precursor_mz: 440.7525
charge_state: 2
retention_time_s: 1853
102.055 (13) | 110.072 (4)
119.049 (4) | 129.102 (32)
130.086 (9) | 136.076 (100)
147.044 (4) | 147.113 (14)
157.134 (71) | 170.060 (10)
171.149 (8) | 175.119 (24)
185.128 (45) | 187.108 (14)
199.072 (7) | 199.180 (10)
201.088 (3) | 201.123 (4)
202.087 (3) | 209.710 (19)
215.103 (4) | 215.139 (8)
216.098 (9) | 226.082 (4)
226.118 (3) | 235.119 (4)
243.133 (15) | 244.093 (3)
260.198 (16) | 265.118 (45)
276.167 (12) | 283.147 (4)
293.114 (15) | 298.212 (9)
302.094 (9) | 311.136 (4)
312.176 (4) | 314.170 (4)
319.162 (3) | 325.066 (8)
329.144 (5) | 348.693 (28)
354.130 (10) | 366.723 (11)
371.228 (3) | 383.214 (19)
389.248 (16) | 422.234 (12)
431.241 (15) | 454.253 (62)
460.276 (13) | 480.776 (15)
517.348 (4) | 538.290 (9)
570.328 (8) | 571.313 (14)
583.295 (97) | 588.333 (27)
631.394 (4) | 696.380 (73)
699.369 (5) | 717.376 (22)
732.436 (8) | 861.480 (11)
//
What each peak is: [(102.055, "imm E"), (110.072, "imm H"), (157.134, "a2"), (175.119, "y1"), (185.128, "b2"), (201.088, "internal-EA"), (215.139, "internal-IE-CO"), (243.133, "internal-IE"), (283.147, "y5-H2O 2+"), (298.212, "b3"), (312.176, "y2"), (314.170, "internal-IEA"), (348.693, "y6 2+"), (383.214, "y3"), (454.253, "y4"), (583.295, "y5"), (696.380, "y6")]
Plausible peptides: {"ALIEAAHR": "very strong"}
PTMs: none; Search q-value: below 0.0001; Precursor neutral mass: 879.490 Da

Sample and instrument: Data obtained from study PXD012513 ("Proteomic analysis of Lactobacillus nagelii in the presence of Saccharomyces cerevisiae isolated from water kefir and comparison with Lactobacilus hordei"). Recorded for this sample: organism: Liquorilactobacillus hordei; strain: TMW 1.1822; material: whole culture cells; treatment: none (single culture); time: 10 hour; medium: water kefir medium. The sample was digested using trypsin. Peptides were fragmented with HCD and the spectra were recorded on Q Exactive HF.